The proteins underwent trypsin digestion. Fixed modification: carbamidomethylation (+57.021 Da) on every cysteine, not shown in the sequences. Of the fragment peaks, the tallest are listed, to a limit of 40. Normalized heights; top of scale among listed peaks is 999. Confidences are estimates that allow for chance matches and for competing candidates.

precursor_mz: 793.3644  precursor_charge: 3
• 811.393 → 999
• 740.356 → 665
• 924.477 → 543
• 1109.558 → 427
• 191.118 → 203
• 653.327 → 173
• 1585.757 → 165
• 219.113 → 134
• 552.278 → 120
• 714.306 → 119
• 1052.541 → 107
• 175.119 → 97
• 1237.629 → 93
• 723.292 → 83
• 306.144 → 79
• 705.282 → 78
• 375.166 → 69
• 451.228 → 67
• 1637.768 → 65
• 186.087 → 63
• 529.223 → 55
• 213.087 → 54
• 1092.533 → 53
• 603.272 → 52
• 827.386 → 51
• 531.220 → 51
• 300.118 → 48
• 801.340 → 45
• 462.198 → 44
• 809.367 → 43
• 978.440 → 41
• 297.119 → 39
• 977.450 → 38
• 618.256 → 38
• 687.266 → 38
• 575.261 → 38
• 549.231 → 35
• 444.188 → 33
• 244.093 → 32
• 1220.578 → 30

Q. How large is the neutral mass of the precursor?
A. Subtract 1.00728 from the m/z and multiply the result by 3: 2377.071 Da.

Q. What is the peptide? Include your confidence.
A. AFSSSSSSPDSTQGQLASTTFER, very strong, 99%

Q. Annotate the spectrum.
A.
m/z 175.12: y1
m/z 451.23: y3
m/z 552.28: y4
m/z 653.33: y5
m/z 740.36: y6
m/z 811.39: y7
m/z 924.48: y8
m/z 1052.54: y9
m/z 1109.56: y10
m/z 1237.63: y11
m/z 1637.77: y15
m/z 219.11: b2
m/z 306.14: b3
m/z 1092.53: y10-17
m/z 1220.58: y11-17
m/z 375.17: b4-18
m/z 462.20: b5-18
m/z 549.23: b6-18
m/z 723.29: b8-18
m/z 191.12: a2
m/z 186.09: internal QG
m/z 213.09: internal PD
m/z 300.12: internal SPD
m/z 529.22: internal PDSTQ